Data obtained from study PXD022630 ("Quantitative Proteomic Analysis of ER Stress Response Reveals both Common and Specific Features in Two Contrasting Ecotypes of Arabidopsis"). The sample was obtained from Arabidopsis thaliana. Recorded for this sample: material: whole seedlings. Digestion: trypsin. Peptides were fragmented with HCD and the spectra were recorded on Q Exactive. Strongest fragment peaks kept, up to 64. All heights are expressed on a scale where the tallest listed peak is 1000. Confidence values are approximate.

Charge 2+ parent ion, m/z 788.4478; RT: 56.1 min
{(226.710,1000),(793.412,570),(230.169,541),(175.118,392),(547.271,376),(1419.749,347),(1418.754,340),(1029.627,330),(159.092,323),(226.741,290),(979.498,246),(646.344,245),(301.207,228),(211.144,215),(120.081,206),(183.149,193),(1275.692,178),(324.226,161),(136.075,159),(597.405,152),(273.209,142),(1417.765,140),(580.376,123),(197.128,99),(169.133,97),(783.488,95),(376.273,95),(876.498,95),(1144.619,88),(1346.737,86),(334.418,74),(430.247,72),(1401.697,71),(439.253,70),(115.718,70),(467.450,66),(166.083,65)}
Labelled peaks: y1 +R (175.118), y5 (597.405), y6 +W (783.488), y8 +VF (1029.627), y10 +MD (1275.692), b1 +[TMT6plex]-A (301.207), b3 +MD (547.271), b4 +V (646.344), b5 +F (793.412), b6 +W (979.498), y5-NH3 (580.376), a1 (273.209), int PL-CO (183.149), int PL (211.144), int PLL (324.226), imm F (120.081), imm W (159.092), cleaved tag (230.169)
Peptide candidates:
  [TMT6plex]-AMDVFWPLLVR [99%]
Elemental formula: C73[13C]4H119N16[15N]O16S
Monoisotopic mass: 1574.8846 Da
Bond coverage: 6 of 10
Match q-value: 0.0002
Measured neutral mass: 1574.881 Da